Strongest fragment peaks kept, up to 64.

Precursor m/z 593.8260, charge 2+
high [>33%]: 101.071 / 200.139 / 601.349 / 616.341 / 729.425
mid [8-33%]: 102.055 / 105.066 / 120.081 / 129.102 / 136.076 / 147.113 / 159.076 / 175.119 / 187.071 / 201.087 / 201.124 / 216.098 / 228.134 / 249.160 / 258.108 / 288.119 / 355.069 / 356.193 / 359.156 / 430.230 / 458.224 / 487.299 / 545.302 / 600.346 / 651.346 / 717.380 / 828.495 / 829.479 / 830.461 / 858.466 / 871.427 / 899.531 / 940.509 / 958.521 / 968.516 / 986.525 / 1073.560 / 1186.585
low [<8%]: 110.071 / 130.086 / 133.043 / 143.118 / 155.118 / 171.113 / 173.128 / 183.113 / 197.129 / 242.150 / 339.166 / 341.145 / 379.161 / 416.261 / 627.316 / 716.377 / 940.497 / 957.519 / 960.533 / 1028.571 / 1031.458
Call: TGEAVLEIQAR - 0.99
Modified residues: none
Elemental formula: C50H87N15O18
Calculated mass: 1185.6354 Da
Backbone bonds with an ion: 7 of 10
Observed mass: 1185.637 Da
Order not fixed by the main ion series: T1-G2, I8-A10
Ions assigned: 101.071 [imm. Q], 102.055 [imm. E], 159.076 [b2], 175.119 [y1], 258.108 [internal-GEA], 288.119 [b3], 341.145 [b4-H2O], 359.156 [b4], 430.230 [a5], 458.224 [b5], 487.299 [y4], 616.341 [y5], 729.425 [y6], 828.495 [y7], 899.531 [y8], 1028.571 [y9]

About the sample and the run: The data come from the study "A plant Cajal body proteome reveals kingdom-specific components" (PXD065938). Sample: Nicotiana benthamiana. Sample conditions: material: leaf nuclear fractions and isolated Cajal bodies; extract: fluorescence-activated sorted nuclei and particles, crosslink reversed; method: label-free, Orbitrap Exploris 480, top20 HCD; pooled peak list. The proteins underwent trypsin digestion. The software merged each recognised isotope cluster into one peak at charge 1.